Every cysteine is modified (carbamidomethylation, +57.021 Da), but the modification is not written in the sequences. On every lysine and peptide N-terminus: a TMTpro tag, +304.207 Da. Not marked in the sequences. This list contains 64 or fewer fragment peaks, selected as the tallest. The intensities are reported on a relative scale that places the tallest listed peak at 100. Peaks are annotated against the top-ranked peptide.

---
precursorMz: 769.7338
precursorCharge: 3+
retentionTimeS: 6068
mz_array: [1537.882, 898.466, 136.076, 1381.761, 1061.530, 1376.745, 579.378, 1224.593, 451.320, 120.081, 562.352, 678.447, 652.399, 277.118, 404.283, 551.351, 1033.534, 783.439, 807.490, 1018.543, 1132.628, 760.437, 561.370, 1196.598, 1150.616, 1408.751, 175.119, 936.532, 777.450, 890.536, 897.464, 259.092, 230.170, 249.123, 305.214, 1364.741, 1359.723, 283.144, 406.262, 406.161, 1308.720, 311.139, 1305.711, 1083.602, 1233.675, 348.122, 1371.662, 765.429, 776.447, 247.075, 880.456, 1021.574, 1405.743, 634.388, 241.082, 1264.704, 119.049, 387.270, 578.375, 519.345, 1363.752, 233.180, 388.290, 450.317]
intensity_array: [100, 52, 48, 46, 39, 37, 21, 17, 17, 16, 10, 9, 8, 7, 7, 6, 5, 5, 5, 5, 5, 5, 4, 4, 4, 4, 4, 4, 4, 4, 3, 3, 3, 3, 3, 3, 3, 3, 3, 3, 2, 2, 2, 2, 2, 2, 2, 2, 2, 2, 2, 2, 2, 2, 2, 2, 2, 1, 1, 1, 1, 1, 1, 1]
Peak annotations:
m/z 120.08: immonium F
m/z 136.08: immonium Y
m/z 241.08: internal EE-H2O
m/z 247.08: internal MD
m/z 249.12: internal FT
m/z 259.09: internal EE
m/z 277.12: internal FE
m/z 283.14: internal YF-CO
m/z 305.21: intact tag
m/z 311.14: internal YF
m/z 348.12: internal TMD
m/z 404.28: b1
m/z 406.16: internal FEE
m/z 451.32: y1
m/z 551.35: b2
m/z 561.37: y2-H2O
m/z 562.35: y2-NH3
m/z 579.38: y2
m/z 634.39: b3-H2O
m/z 652.40: b3
m/z 678.45: y3
m/z 765.43: b4-H2O
m/z 783.44: b4
m/z 807.49: y4
m/z 880.46: b5-H2O
m/z 898.47: b5
m/z 936.53: y5
m/z 1033.53: a6
m/z 1061.53: b6
m/z 1083.60: y6
m/z 1196.60: a7
m/z 1224.59: b7
m/z 1371.66: b8
What it could be:
1. VFTMDYYFEEVQK | very high, 99%
Modifications: only the fixed ones; Elemental formula: C96[13C]14H161N17[15N]4O30S; Calculated monoisotopic mass: 2306.1790 Da; Precursor mass error: +0.2 ppm; Residues the ladder does not order: none

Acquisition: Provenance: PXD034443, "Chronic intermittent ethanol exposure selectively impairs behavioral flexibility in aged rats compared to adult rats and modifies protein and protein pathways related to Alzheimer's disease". This one is from Rattus norvegicus. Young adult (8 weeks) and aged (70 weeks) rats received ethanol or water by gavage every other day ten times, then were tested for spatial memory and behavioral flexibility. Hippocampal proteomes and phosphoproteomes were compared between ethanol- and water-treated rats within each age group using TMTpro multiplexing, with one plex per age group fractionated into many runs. Recorded for this sample: material: hippocampus; time: young adult (8 weeks old at start); tmt mix: ethanol gavage and water gavage rats; fraction: 6. The sample was digested using trypsin. The spectra were recorded on Q Exactive HF.